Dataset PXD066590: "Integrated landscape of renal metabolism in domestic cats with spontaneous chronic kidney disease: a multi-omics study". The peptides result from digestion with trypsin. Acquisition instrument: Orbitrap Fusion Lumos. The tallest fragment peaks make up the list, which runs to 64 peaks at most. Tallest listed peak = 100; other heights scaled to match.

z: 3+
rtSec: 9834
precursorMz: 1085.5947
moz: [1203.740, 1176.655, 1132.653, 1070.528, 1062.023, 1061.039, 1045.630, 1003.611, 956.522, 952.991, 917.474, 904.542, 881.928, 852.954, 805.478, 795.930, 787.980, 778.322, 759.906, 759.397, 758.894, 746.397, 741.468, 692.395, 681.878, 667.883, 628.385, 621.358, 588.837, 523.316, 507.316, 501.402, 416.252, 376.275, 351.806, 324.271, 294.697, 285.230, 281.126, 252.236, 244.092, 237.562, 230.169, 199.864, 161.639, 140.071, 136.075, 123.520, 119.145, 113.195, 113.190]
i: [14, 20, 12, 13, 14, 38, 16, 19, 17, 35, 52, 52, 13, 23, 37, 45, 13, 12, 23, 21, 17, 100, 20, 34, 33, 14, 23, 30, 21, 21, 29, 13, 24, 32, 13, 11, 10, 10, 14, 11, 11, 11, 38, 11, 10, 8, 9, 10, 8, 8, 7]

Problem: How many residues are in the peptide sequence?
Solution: Its length is 22 residues.

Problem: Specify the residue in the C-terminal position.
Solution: The residue is lysine (K).

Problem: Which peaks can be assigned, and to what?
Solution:
y1: 376.275
y2: 507.316
y3: 621.358
y4: 692.395
y5: 805.478
y6: 904.542
y7: 1003.611
y9: 1203.740
b3²⁺: 416.252
b5: 1045.630
b5²⁺: 523.316
b6: 1176.655
b6²⁺: 588.837
b7²⁺: 681.878
b8²⁺: 746.397
b9²⁺: 795.930
b10²⁺: 852.954
b11²⁺: 917.474
b12²⁺: 952.991
b14-H2O²⁺: 1061.039
internal NE: 244.092
whole tag: 230.169

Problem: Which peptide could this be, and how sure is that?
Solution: [TMT6plex]-K[TMT6plex]EDITMWEVNEAFSLVVLANMK[TMT6plex]
How sure: 0.99